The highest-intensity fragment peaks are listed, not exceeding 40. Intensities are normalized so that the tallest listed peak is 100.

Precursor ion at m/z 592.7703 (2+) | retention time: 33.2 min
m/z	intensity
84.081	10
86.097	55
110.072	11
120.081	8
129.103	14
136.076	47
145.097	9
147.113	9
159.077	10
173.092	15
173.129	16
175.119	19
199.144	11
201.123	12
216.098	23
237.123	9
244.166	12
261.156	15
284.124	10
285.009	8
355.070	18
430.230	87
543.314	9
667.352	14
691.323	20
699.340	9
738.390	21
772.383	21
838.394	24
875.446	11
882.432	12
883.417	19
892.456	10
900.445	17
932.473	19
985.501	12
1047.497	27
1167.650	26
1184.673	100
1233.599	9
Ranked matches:
1) SAGMFDGSSTPK, 90%
PTMs: none
Chemical formula: C49H77N13O19S
Precursor error: +6.8 ppm
Order not fixed by the main ion series: S1-A2, D6-T10
Interpreted peaks: 147.113 is y1; 244.166 is y2; 691.323 is y7; 838.394 is y8; 159.077 is b2; 216.098 is b3; 129.103 is y1-H2O; 84.081 is Imm-K-NH3; 120.081 is Imm-F

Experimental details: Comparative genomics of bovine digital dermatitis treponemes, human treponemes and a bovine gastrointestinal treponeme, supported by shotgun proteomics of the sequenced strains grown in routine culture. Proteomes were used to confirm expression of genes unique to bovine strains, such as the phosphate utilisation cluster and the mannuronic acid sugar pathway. Sample conditions: organism: Treponema phagedenis; material: cell pellet. Proteins were subjected to digestion with trypsin. Instrument for these spectra: Q Exactive.